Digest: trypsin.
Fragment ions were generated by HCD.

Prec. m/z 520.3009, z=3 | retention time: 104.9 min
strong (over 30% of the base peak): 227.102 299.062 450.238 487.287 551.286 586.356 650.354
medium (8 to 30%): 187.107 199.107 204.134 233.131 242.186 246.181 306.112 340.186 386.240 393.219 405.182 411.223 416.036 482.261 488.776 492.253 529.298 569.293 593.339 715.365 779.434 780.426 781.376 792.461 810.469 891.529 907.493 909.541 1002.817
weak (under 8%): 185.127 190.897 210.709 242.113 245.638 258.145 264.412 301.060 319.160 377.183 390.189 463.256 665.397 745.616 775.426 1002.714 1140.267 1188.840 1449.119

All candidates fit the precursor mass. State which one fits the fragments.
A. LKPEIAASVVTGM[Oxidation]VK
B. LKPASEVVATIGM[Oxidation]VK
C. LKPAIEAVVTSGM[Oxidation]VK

A (LKPEIAASVVTGM[Oxidation]VK). Ion matches (b and y): 9 for A, 4 for B and 5 for C.

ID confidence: 99%
Peak labels:
242.186 b2
246.181 y2
258.145 int(ASV)
306.112 int(TGM[Oxidation])
340.186 int(PEI)
386.240 y4-CH4SO
393.219 y3
405.182 int(VTGM[Oxidation])
411.223 int(PEIA)
450.238 y4
482.261 int(PEIAA)
487.287 y5-CH4SO
551.286 y5
569.293 int(PEIAAS)
586.356 y6-CH4SO
650.354 y6
792.461 b8-H2O
810.469 b8
891.529 b9-H2O
907.493 y9
909.541 b9